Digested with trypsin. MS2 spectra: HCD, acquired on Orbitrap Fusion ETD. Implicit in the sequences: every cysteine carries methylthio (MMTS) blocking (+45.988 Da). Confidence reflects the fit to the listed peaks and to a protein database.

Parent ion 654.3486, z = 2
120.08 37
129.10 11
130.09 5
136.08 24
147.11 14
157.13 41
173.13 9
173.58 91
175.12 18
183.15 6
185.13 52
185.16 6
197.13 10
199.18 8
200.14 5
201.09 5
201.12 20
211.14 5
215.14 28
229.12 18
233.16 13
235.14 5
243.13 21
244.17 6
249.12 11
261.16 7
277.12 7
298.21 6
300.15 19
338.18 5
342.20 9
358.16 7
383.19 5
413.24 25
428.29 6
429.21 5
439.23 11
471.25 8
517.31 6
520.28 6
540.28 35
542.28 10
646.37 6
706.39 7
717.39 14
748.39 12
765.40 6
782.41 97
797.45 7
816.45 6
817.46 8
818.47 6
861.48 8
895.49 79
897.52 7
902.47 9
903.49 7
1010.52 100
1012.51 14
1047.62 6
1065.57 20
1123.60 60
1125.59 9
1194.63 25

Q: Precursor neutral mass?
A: Computed: 1306.683 Da. Method: (m/z − 1.00728) × 2.

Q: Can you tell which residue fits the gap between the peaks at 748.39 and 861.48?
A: The interval measures 113.09 and matches leucine or isoleucine (L/I), residue mass 113.08.

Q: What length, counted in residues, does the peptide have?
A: The peptide has 11 residues.

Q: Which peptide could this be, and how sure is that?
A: IEGFLDIMEIK (99%)

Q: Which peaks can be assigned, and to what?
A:
147.11: y1+
520.28: y4+
748.39: y6+
861.48: y7+
1065.57: y9+
1194.63: y10+
243.13: b2+
300.15: b3+
129.10: y1-H2O+
130.09: y1-NH3+
429.21: b4-H2O+
215.14: a2+
120.08: immonium F
Likely also present: LALDIEITTYR/2 at m/z 654.37, with y1+ 175.12, b2+ 185.13, b3+ 298.21, y2+ 338.18, b4+ 413.24, y3+ 439.23, y4+ 540.28, y6+ 782.41, y7+ 895.49, y8+ 1010.52, y9+ 1123.60